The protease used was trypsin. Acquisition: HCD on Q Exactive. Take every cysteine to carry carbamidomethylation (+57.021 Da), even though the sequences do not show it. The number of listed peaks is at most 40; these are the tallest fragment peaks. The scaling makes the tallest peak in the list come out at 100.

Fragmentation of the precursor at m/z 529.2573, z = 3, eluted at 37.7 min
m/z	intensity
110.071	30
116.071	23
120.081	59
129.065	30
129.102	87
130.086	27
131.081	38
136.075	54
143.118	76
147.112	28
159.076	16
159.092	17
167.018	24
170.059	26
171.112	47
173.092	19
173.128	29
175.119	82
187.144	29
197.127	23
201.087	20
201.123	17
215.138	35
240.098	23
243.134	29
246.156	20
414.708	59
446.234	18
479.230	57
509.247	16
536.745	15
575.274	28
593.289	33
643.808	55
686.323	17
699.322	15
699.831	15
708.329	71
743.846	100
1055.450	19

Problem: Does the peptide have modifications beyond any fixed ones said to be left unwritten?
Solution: No, nothing to report.

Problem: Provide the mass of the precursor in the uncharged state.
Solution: It is 1584.750 Da, since (m/z − 1.00728) × 3 gives that value.

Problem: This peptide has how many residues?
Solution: Peptide length = 13 residues.

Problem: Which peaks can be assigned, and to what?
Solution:
- y1 +R, 175.119
- y4 +GNY, 509.247
- y6 2+ +YR, 414.708
- y7 2+ +E, 479.230
- y8 2+ +D, 536.745
- y9 2+ +L, 593.289
- y10 2+ +T, 643.808
- y11 2+ +E, 708.329
- y12 2+ +A, 743.846
- b2 +VA, 171.112
- y8-NH3, 1055.450
- y11-H2O 2+, 699.322
- a2, 143.118
- internal-AE-CO, 173.092
- internal-TL-CO, 187.144
- internal-TL-H2O, 197.127
- internal-AE, 201.087
- internal-TL, 215.138
- imm Y, 136.075

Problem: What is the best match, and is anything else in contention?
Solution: VAETLDEYRGNYR (firm, 99%)

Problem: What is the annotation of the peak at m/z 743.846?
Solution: The ion at m/z 743.846 is y12 2+, corresponding to the last 12 residues (AETLDEYRGNYR), charge 2+.

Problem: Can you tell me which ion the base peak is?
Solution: Assignment for m/z 743.846: y12 2+, i.e. the last 12 residues (AETLDEYRGNYR), charge 2+.

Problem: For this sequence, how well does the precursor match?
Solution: Calculation gives m/z 529.2584, hence an error of -2.0 ppm.